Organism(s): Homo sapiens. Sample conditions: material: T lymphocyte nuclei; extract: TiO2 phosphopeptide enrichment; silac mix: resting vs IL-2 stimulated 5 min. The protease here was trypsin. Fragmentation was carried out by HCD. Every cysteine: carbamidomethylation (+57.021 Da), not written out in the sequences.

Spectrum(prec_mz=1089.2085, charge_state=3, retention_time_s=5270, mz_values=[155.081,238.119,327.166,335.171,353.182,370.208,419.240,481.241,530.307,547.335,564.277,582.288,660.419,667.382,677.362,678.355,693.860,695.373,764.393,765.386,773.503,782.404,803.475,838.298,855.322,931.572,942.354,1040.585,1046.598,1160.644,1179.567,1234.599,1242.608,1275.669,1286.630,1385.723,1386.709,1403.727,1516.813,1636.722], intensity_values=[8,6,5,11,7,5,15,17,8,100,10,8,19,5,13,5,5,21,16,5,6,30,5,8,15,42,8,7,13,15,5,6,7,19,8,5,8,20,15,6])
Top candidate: PGPTQTLSPNGENNNDIIQDNN(deam)GTIIPFRK (99%)
Chemical formula: C139H221N41O50
Theoretical neutral mass: 3264.6011 Da
Share of listed intensity explained: 82%
Species: Homo sapiens
Neutral mass: 3264.604 Da
Order not shown by the fragments: P1-G2, P3-T4, P9-E12, N13-D16, G23-T24, P27-K30
Matched peaks: 547.335 y(4), 660.419 y(5), 773.503 y(6), 931.572 y(8), 1046.598 y(9), 1160.644 y(10), 1275.669 y(11), 1403.727 y(12), 1516.813 y(13), 1242.608 y(22)^2, 155.081 b(2), 353.182 b(4), 481.241 b(5), 582.288 b(6), 695.373 b(7), 782.404 b(8), 1179.567 b(12), 1636.722 b(16), 530.307 y(4)-17, 1385.723 y(12)-18, 1386.709 y(12)-17, 693.860 y(12)-17^2, 335.171 b(4)-18, 564.277 b(6)-18, 677.362 b(7)-18, 764.393 b(8)-18, 667.382 a(7), 327.166 internal PTQ